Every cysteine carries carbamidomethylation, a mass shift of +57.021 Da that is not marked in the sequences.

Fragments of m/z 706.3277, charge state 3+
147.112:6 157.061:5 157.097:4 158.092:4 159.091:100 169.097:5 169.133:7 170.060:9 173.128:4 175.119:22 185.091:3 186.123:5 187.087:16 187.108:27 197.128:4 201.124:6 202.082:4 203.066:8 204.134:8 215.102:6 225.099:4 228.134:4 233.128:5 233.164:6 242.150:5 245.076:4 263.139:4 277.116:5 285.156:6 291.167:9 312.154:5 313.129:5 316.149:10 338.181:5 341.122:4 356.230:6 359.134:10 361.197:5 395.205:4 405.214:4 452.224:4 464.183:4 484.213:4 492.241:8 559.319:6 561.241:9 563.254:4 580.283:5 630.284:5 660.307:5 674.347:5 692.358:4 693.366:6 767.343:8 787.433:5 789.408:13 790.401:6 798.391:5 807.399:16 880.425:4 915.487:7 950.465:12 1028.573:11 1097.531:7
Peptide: DGWYPPGHGDVFPSLSNSGK (prob. 99%)
Formula: C96H133N25O30 | Mass error: -1.8 ppm | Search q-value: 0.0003 | Stretches of unproven order: D1-W3, P5-G9, D10-F12, S14-L15
Assigned peaks: 159.091 imm(W); 187.108 y2-NH3; 789.408 y8; 359.134 b3; 291.167 y3; 561.241 PPGHGD internal; 204.134 y2; 492.241 y5; 147.112 y1; 201.124 SL internal; 215.102 DV internal; 186.123 y2-H2O; 674.347 y7-H2O; 798.391 y16++; 405.214 y4; 692.358 y7; 341.122 b3-H2O; 202.082 SN internal; 563.254 PGHGDV internal; 395.205 y8++; 157.097 PS-CO internal; 173.128 SL-CO internal; 484.213 b9++; 185.091 PS internal
Apparently also in the isolation window: GGIGVIQIDEAALR (2+, m/z 706.40): 175.119 y1; 228.134 b3; 285.156 b4; 559.319 y5; 787.433 y7; 915.487 y8; 1028.573 y9

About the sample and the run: Peptides were produced with trypsin as the protease. For these spectra the fragmentation method was HCD.